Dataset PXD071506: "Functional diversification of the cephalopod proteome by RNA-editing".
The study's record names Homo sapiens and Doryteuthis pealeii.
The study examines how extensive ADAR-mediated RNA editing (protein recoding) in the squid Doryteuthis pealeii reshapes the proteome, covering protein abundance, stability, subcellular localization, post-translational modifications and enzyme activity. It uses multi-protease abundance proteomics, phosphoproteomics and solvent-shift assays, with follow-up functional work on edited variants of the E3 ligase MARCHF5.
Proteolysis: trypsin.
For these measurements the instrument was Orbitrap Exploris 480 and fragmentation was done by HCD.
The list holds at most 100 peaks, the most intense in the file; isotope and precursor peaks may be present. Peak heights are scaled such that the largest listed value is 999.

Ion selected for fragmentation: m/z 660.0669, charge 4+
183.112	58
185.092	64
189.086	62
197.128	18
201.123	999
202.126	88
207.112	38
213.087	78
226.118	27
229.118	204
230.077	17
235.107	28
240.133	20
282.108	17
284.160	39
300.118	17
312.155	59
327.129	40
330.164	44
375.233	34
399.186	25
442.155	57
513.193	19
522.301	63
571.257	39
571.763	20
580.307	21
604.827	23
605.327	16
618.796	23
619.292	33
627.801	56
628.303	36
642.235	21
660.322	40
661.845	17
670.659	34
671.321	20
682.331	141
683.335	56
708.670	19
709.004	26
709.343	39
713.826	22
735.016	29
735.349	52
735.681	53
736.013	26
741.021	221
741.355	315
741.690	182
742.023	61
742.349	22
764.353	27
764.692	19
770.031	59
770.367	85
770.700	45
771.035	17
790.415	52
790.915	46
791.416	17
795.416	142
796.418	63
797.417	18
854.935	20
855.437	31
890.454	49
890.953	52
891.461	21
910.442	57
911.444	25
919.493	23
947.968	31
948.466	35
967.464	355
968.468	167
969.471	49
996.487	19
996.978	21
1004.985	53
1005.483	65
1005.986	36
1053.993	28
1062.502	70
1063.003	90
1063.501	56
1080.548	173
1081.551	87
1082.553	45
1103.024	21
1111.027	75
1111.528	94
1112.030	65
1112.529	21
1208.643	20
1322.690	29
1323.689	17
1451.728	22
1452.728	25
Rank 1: DLTSPDNDAEKENKLGDIC[Carbamidomethyl]FSLR
ID confidence: very strong
Other possibilities: -
Formula: C110H177N31O42S
Explained intensity: 87%
Backbone bonds with an ion: 19 of 22
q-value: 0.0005
Order not fixed by the main ion series: D1-L2, S21-R23
Fragment annotation: int. SP at 185.09 | int. TS at 189.09 | a2+ at 201.12 | a2+ iso1 at 202.13 | int. FS-CO at 207.11 | int. PD at 213.09 | b2+ at 229.12 | int. DN at 230.08 | int. FS at 235.11 | int. SPD-H2O at 282.11 | int. SPD at 300.12 | b3-H2O+ at 312.16 | int. PDN at 327.13 | b3+ at 330.16 | y3+ at 375.23 | b4-H2O+ at 399.19 | int. PDND at 442.16 | int. PDNDA at 513.19 | y4+ at 522.30 | y10++ at 604.83 | y10++ iso1 at 605.33 | int. PDNDAE at 642.24 | y11++ at 661.85 | y5+ at 682.33 | y5+ iso1 at 683.34 | y18+++ at 708.67 | y18+++ iso1 at 709.00 | y18+++ iso2 at 709.34 | y19+++ at 741.02 | y19+++ iso1 at 741.36 | y19+++ iso2 at 741.69 | y19+++ iso3 at 742.02 | y20+++ at 770.03 | y20+++ iso1 at 770.37 | y20+++ iso2 at 770.70 | y20+++ iso3 at 771.04 | y13++ at 790.42 | y13++ iso1 at 790.92 | y13++ iso2 at 791.42 | y6+ at 795.42 | y6+ iso1 at 796.42 | y6+ iso2 at 797.42 | y14++ at 854.94 | y14++ iso1 at 855.44 | y15++ at 890.45 | y15++ iso1 at 890.95 | y15++ iso2 at 891.46 | y7+ at 910.44 | y7+ iso1 at 911.44 | y16++ at 947.97 | y16++ iso1 at 948.47 | y8+ at 967.46 | y8+ iso1 at 968.47 | y8+ iso2 at 969.47 | y17++ at 1004.99 | y17++ iso1 at 1005.48 | y17++ iso2 at 1005.99 | y18-NH3++ at 1053.99 | y18++ at 1062.50 | y18++ iso1 at 1063.00 | y18++ iso2 at 1063.50 | y9+ at 1080.55 | y9+ iso1 at 1081.55 | y9+ iso2 at 1082.55 | y19++ at 1111.03 | y19++ iso1 at 1111.53 | y19++ iso2 at 1112.03 | y19++ iso3 at 1112.53 | y10+ at 1208.64 | y11+ at 1322.69 | y11+ iso1 at 1323.69 | y12+ at 1451.73 | y12+ iso1 at 1452.73